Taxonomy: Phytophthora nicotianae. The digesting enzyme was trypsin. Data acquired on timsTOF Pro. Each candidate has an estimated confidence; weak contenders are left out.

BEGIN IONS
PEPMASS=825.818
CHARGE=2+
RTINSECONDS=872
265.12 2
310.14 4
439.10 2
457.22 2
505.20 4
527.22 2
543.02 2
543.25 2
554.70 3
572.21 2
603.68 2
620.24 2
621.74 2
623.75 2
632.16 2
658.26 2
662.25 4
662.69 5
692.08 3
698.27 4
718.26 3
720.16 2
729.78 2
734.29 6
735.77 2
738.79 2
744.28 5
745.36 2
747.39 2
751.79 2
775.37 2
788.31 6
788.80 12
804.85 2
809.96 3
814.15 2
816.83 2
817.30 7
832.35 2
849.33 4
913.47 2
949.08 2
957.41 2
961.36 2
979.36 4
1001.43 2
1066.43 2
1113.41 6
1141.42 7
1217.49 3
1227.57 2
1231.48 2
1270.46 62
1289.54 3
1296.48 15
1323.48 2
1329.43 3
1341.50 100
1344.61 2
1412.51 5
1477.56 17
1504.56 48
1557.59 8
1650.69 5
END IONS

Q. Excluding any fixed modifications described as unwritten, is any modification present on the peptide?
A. Yes, modified as follows: carbamidomethylation on C2.

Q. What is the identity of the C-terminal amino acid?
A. G, glycine.

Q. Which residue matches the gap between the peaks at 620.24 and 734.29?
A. The gap is 114.05, which matches asparagine (N), residue mass 114.04.

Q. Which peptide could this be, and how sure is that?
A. DC(+57.02)SEKNDEYEAYAG 99%

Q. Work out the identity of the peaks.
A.
* 310.14 = y3
* 620.24 = b5
* 734.29 = b6
* 1141.42 = b9
* 1270.46 = b10
* 1341.50 = b11
* 1504.56 = b12
* 788.31 = b13²⁺
* 1323.48 = b11-H2O
* 662.25 = b11-H2O²⁺
* 1557.59 = b13-H2O
* 816.83 = p-H2O²⁺
* 817.30 = p-NH3²⁺

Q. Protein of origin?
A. MARVEL domain-containing protein (L915_10788, W2GPH2), residues 183 to 196 (not unique: other genes encoding it, 3).

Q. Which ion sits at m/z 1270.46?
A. m/z 1270.46: b10, the first 10 residues (DCSEKNDEYE), charge 1+.

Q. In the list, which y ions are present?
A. y3.

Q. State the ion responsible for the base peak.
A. The peak at m/z 1341.50 is the ion b11, which here means the first 11 residues (DCSEKNDEYEA), charge 1+.